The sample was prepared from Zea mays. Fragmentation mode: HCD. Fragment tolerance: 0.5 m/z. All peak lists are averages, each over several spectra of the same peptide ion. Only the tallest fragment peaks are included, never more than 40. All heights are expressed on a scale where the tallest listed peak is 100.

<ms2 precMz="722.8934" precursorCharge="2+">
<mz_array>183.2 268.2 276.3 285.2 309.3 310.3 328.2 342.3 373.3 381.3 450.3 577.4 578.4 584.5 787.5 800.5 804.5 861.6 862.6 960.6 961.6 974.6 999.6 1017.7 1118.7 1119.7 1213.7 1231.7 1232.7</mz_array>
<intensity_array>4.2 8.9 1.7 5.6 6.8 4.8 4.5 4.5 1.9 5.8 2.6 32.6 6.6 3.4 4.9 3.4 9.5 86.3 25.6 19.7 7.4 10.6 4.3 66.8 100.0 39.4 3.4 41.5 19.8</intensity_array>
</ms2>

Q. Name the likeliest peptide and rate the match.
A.
1. NVITGVGQVFEGPK: 99%

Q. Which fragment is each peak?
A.
y5	577.4
y7	804.5
y8	861.6
y9	960.6
y10	1017.7
y11	1118.7
y12	1231.7
b6	584.5
y7-NH3	787.5
y10-H2O	999.6
y12-H2O	1213.7
b3-H2O	309.3
y5 iso1	578.4
y8 iso1	862.6
y9 iso1	961.6
y11 iso1	1119.7
y12 iso1	1232.7

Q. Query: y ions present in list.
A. y5, y7, y8, y9, y10, y11 and y12.

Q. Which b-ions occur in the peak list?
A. b6.

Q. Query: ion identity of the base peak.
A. m/z 1118.7 is y11: the last 11 residues (TGVGQVFEGPK), charge 1+.

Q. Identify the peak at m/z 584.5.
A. The identity of the m/z 584.5 peak is b6: the first 6 residues (NVITGV), charge 1+.